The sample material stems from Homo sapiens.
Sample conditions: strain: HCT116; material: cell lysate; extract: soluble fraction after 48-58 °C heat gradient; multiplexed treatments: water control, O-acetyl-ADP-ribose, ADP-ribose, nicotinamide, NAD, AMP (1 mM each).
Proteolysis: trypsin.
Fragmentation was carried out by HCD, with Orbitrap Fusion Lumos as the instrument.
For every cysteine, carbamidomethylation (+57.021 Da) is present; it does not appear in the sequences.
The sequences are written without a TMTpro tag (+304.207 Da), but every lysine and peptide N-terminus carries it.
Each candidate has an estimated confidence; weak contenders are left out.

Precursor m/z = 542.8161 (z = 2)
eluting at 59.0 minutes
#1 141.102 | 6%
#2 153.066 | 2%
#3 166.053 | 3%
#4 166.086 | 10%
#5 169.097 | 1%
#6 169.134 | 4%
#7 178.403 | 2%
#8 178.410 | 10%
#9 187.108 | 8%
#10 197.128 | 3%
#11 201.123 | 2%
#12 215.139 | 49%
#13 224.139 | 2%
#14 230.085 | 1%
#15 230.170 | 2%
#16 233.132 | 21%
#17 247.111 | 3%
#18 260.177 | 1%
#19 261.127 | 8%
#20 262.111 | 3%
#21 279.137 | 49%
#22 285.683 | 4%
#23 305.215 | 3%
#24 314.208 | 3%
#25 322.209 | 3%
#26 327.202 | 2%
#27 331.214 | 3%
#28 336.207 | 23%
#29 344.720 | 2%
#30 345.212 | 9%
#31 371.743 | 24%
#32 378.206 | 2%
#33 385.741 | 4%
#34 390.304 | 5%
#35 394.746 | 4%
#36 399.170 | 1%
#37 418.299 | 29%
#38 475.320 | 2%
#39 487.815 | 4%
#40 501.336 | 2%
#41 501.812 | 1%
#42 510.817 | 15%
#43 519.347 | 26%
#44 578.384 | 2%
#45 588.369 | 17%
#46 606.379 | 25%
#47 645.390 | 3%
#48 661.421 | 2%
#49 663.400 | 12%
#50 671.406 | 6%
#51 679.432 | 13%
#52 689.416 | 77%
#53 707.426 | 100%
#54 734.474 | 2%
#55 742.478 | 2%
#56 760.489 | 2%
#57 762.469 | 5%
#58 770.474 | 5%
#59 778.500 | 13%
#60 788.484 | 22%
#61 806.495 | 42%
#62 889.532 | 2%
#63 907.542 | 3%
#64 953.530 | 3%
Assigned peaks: TV internal = 201.123 | y2-CH4SO = 215.139 | VM[Oxidation] internal = 247.111 | y2-H2O = 261.127 | y2 = 279.137 | cleaved tag = 305.215 | y3-CH4SO = 314.208 | y3 = 378.206 | a1 = 390.304 | b1 = 418.299 | b2-H2O = 501.336 | precursor-CH4SO++ = 510.817 | b2 = 519.347 | a3 = 578.384 | b3-H2O = 588.369 | b3 = 606.379 | a4 = 679.432 | b4-H2O = 689.416 | b4 = 707.426 | a5 = 778.500 | b5-H2O = 788.484 | b5 = 806.495 | b6-CH4SO = 889.532 | b6 = 953.530
Possible sequences:
* LTSTVM[Oxidation]L - toss-up, 50%
* ITSTVM[Oxidation]L - toss-up, 50%
The I/L forms fit the peaks equally well.